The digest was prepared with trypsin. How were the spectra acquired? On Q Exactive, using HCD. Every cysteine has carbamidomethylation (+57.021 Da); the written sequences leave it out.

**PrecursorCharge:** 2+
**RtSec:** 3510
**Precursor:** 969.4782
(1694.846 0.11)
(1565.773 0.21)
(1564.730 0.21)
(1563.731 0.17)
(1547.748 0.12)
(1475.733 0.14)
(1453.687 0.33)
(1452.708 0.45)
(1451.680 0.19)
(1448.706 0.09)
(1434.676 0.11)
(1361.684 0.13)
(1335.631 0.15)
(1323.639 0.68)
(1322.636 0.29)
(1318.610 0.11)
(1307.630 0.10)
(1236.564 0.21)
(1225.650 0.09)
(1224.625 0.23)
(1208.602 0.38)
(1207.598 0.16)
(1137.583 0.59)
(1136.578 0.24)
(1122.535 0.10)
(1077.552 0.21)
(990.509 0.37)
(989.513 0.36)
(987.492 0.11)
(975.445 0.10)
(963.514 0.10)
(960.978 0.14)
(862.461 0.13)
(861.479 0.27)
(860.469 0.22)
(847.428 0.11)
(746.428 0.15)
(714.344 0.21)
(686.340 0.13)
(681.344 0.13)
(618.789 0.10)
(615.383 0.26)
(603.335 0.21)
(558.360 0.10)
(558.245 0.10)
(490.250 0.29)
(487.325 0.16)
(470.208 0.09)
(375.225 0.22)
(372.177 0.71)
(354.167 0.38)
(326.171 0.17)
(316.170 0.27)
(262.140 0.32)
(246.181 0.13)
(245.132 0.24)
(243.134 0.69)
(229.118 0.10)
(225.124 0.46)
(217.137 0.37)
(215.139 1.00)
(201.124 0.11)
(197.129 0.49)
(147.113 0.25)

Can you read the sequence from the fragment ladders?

Precursor record: m/z 969.4782 | charge 2+ | neutral mass 1936.942 Da.

The y-ion series, read from the C-terminus, with a start of 19.018 (water plus a proton):
y1 147.113: +128.095 = K
y2 262.140: +115.027 = D
y3 375.225: +113.085 = L/I
y4 490.250: +115.025 = D
y5 603.335: +113.085 = L/I
y? 963.514: +360.179 = a gap, left open
y? 1077.552: +114.038 = N
y? 1224.625: +147.073 = F
y? 1361.684: +137.059 = H
y? 1475.733: +114.049 = N
Going from the last y ion to the whole peptide (MH+): 462.22 = a gap, left open

b-ion ladder, read starting at the N-terminus, from a single proton (1.007):
b2 245.132: +244.125 = possibly F + P, or L/I + M (order not shown)
b3 316.170: +71.038 = A
b? 714.344: +398.174 = a gap, left open
b? 975.445: +261.101 = possibly F + N (order not shown)
b? 1236.564: +261.119 = possibly F + N (order not shown)
b? 1335.631: +99.067 = V
b? 1448.706: +113.075 = L/I
b? 1563.731: +115.025 = D
From the final b ion to the whole peptide (MH+ minus water): 356.21 = a gap, left open

b 316.170 plus y 1475.733 differs from the neutral mass plus two protons by 147.05 = F

What the steps support is [244.125 Da]AFNHFN[261.119 Da]VLDLDK; they leave the rest open. Mass does not tell L from I, so L stands for either.

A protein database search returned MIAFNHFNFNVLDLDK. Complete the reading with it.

244.125 Da is MI, whose residues add up to 244.125.
261.119 Da is FN, whose residues add up to 261.111.
Calculated mass 1936.951 Da; observed 1936.942 Da.

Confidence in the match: 90%
Ion assignments: 217.137 [a2]; 262.140 [y2]; 490.250 [y4]; 316.170 [b3]; 147.113 [y1]; 245.132 [b2]; 1224.625 [y10]; 375.225 [y3]; 603.335 [y5]; 714.344 [b6]; 1564.730 [b13 13C]; 1236.564 [b10]; 1077.552 [y9]; 1563.731 [b13]; 1207.598 [y10-NH3]; 1335.631 [b11]; 1475.733 [y12]; 960.978 [p-NH3 2+]; 681.344 [y11 2+]; 686.340 [a6]; 1361.684 [y11]; 847.428 [y14 2+]; 1318.610 [b11-NH3]; 1122.535 [b9]; 963.514 [y8]; 618.789 [b10 2+]; 975.445 [b8]; 1307.630 [a11]; 1448.706 [b12]
Looks chimeric with: EIELEDAFENMGAQIVK, 2+, precursor 968.47. Ions: 243.134 [b2]; 246.181 [y2]; 372.177 [b3]; 487.325 [y4]; 558.360 [y5]; 615.383 [y6]; 746.428 [y7]; 860.469 [y8]; 989.513 [y9]; 1136.578 [y10]; 1322.636 [y12]; 1451.680 [y13]